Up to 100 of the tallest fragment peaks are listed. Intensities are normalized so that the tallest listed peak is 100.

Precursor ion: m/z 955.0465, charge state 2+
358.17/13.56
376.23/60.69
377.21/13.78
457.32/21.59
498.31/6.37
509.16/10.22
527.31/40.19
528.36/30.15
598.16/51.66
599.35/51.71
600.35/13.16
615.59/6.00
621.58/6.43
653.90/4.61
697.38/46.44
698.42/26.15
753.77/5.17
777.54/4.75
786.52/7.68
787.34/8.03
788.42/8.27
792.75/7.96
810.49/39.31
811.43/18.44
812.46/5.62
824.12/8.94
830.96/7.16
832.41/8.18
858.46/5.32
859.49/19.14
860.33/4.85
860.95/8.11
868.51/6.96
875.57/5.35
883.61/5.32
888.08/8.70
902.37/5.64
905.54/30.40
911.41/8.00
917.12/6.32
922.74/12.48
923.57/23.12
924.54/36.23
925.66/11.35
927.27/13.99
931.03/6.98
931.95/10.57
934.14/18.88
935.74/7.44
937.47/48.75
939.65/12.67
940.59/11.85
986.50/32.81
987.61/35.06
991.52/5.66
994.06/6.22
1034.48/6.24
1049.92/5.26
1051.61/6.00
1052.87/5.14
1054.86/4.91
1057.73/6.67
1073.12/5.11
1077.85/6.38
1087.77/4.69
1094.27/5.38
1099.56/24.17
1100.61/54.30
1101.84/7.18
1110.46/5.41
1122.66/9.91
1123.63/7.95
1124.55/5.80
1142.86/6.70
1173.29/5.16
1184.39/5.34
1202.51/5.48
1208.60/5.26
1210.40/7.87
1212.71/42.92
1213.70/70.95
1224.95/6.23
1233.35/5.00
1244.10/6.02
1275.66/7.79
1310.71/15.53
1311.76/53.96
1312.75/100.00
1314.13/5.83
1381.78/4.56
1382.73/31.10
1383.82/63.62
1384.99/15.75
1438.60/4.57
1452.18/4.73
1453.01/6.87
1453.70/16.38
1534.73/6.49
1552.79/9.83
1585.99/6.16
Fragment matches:
- 376.23: y1
- 1311.76: b11
- 599.35: b4
- 598.16: y3
- 697.38: y4
- 1212.71: b10
- 527.31: y2
- 810.49: y5
- 986.50: b8
- 1382.73: b12
- 905.54: y6-H2O
- 698.42: y4+i
- 1099.56: b9
- 923.57: y6
- 457.32: b2
- 811.43: y5+i
- 1310.71: y10
- 377.21: y1+i
- 358.17: b1
- 600.35: b4+i
- 509.16: y2-H2O
- 1122.66: y8
- 787.34: b6
- 1123.63: y8+i
- 1534.73: y13-NH3
- 1034.48: y7-NH3
- 1051.61: y7
- 858.46: b7
- 1381.78: y11
ID: [TMT6plex]-QVAASTAQLLVAC[Trioxidation]K[TMT6plex] (very likely)
Modifications: a TMT 6/10/11-plex tag on the N-terminus, trioxidation on C13 and a TMT 6/10/11-plex tag on K14
Monoisotopic mass: 1908.0756 Da
Precursor mass error: +1.5 ppm
Bonds covered: 12 of 13
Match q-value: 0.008
Observed mass: 1908.078 Da

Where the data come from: Source organism: Homo sapiens. Recorded for this sample: fraction: 17. The enzyme used for digestion was trypsin. Fragmentation by CID; spectra measured on Orbitrap Fusion Lumos. Expect fragment mass errors of up to 0.5 m/z.